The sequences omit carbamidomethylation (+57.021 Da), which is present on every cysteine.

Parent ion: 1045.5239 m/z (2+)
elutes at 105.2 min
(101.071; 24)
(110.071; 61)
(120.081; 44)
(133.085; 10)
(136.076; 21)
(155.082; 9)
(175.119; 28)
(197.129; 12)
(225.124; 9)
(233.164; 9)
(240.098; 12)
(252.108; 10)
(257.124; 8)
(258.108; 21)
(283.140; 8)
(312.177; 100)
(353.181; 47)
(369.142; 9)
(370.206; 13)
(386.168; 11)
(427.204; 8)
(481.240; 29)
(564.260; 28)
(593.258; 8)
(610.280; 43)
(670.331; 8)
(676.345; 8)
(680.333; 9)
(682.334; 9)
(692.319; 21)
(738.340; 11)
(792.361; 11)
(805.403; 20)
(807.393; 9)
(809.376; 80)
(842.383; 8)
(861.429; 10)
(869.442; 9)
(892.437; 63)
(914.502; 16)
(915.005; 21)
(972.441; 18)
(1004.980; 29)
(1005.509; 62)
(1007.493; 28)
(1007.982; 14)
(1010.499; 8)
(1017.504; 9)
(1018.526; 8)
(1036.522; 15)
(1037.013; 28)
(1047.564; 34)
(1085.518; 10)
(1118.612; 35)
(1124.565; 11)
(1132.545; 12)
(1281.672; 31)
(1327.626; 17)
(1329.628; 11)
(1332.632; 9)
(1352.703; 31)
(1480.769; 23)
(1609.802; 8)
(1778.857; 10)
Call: (-17.03)-QLQQEQAYLLSLQHDHR
Reliability: 0.99
Alternative assignments: none close
Molecular formula: C91H140N28O29
Intensity explained: 66%
From protein: Mitogen-activated protein kinase kinase kinase kinase 4 (MAP4K4, O95819)
Species: Homo sapiens
Stretches of unproven order: Q1-L2
Fragment assignments: 312.177 = y2, 809.376 = b7, 892.437 = y7, 110.071 = imm(H), 353.181 = b3, 610.280 = b5, 1118.612 = y9, 1281.672 = y10, 1352.703 = y11, 481.240 = b4, 175.119 = y1, 1037.013 = parent-NH3^2, 564.260 = y4, 101.071 = imm(Q), 1480.769 = y12, 136.076 = imm(Y), 258.108 = int. QE, 692.319 = y5, 805.403 = y6, 972.441 = b8, 1036.522 = parent-H2O^2, 370.206 = int. LQQ, 197.129 = a2, 240.098 = int. QE-H2O, 738.340 = b6, 386.168 = int. QQE, 1778.857 = b15, 1085.518 = b9, 225.124 = b2, 869.442 = y14^2, 593.258 = b5-NH3, 427.204 = y3, 1609.802 = y13, 257.124 = int. QQ

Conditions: The sample analysed here came from Homo sapiens. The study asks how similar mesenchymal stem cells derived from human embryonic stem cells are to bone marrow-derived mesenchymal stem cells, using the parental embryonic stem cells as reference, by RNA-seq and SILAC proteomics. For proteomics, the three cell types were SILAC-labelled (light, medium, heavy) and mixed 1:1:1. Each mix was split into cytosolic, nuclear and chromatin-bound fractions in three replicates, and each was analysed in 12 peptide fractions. Experimental condition: material: cultured cells; method: SILAC triplex (light, medium, heavy), Q Exactive HCD DDA; mixed cell types: embryonic stem cells, embryonic stem cell-derived MSC, bone marrow-derived MSC; extract: nuclear protein fraction; fraction: 7. Cleaved with trypsin. Fragmentation: HCD.